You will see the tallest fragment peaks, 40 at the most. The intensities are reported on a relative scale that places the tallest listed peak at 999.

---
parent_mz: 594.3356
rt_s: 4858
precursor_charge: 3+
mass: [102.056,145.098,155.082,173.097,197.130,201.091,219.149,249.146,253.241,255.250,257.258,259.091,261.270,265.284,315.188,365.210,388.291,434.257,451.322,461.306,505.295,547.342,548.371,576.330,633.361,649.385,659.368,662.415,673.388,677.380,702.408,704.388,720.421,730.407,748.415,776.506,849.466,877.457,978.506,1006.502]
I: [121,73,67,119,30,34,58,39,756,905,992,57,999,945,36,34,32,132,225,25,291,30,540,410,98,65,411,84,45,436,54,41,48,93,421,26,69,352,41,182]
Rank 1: (+304.21)-EAATAEELNPK(+304.21) (99%)
PTMs: a TMTpro tag on the N-terminus and a TMTpro tag on K11 | Monoisotopic mass: 1779.9864 Da | Explained intensity: 42% | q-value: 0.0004 | Measured neutral mass: 1779.985 Da | Residues the ladder does not order: none
Explained peaks: 102.056 imm(E) | 434.257 b1 | 451.322 y1 | 505.295 b2 | 548.371 y2 | 576.330 b3 | 649.385 a4 | 659.368 b4-H2O | 662.415 y3 | 677.380 b4 | 720.421 a5 | 730.407 b5-H2O | 748.415 b5 | 849.466 a6 | 877.457 b6 | 978.506 a7 | 1006.502 b7

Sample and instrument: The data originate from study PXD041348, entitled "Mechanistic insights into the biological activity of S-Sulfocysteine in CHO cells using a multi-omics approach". This one is from Cricetulus griseus. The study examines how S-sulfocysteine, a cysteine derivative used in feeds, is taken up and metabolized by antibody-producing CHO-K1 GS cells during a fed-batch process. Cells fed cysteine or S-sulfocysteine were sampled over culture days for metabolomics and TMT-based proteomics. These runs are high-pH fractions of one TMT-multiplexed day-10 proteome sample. Proteins were cut into peptides with trypsin. Source instrument: timsTOF Pro.